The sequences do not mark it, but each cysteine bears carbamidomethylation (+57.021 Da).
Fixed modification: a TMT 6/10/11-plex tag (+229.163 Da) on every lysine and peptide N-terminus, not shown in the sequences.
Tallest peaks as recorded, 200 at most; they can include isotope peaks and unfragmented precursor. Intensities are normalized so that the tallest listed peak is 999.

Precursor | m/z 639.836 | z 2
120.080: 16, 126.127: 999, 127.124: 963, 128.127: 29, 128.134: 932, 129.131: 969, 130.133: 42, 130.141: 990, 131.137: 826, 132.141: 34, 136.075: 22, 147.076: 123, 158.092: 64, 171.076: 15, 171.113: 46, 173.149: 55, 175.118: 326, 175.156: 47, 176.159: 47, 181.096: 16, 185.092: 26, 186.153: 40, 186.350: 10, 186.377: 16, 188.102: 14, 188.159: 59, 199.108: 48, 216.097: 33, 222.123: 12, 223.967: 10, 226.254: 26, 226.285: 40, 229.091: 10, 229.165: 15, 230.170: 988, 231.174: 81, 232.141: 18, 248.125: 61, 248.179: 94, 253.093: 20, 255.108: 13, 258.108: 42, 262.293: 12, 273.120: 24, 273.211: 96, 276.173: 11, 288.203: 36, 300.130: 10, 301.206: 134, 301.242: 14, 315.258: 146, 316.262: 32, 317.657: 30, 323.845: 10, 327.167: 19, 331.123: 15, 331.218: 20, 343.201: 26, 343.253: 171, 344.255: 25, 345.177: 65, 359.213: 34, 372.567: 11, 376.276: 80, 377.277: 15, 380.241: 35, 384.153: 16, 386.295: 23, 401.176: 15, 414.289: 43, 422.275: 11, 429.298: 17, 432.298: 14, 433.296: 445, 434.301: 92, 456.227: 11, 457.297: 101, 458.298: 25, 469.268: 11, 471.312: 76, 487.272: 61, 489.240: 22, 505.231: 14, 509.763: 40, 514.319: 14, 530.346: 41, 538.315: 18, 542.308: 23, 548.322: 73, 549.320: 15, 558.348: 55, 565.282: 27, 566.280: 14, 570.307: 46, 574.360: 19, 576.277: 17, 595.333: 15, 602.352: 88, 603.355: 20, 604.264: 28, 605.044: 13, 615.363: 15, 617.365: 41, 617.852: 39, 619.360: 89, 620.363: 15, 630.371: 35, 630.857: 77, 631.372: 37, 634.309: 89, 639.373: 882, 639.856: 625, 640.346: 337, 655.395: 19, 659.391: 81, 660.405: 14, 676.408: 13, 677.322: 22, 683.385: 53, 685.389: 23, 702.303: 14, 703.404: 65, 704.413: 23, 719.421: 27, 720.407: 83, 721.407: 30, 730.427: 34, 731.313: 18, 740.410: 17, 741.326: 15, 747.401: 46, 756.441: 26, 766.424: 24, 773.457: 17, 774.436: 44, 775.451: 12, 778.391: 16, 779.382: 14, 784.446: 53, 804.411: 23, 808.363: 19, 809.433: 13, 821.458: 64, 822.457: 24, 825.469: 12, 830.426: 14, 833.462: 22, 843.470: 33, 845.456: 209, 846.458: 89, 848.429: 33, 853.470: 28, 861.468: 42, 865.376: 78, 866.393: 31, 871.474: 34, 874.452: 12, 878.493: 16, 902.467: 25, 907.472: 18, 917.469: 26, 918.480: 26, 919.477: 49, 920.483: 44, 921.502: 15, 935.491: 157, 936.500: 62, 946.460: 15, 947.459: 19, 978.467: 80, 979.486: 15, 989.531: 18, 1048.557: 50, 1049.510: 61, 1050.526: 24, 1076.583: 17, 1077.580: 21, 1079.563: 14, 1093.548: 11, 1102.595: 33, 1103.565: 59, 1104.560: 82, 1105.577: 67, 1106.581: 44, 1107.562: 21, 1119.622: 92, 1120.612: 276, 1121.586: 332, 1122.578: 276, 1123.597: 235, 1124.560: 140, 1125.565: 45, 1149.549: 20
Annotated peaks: tag reporter (126.13), tag reporter (127.12), tag reporter (128.13), tag reporter (128.13), tag reporter (129.13), tag reporter (130.13), tag reporter (130.14), tag reporter (131.14), tag reporter 13C (132.14), y1-NH3 (158.09), y1 (175.12), cleaved tag (230.17), cleaved tag 13C (231.17), y2-NH3 (273.12), a1 (273.21), b1 (301.21), a2 (386.30), y3-NH3 (401.18), b2 (414.29), b3 (471.31), y4 (505.23), a4 (574.36), y5 (576.28), b4 (602.35), b4 13C (603.36), y6 (677.32), b5-H2O (685.39), b5 (703.40), b5 13C (704.41), b6 (774.44), y7 (808.36), b7 (861.47), y8 (865.38), y9 (978.47), b8 (989.53), b9 (1104.56)
Candidates, best first:
1. ALGMTASQDR (99%)
Modified residues: only the fixed ones; Molecular formula: C49[13C]4H92N15[15N]O18S; Calculated monoisotopic mass: 1277.6601 Da; Bond coverage: 9 of 9; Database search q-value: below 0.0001; From protein: Neurabin-1 (PPP1R9A, Q9ULJ8); Residues: 1029-1038; Organism: Homo sapiens; Measured neutral mass: 1277.657 Da; Stretches of unproven order: none

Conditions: organism=Homo sapiens. Sample details: strain: SaOS-2; material: osteosarcoma cells; tmt mix: MST4 overexpression and empty vector control, three replicates each. Proteolysis was carried out with trypsin. Acquired on Orbitrap Fusion with HCD.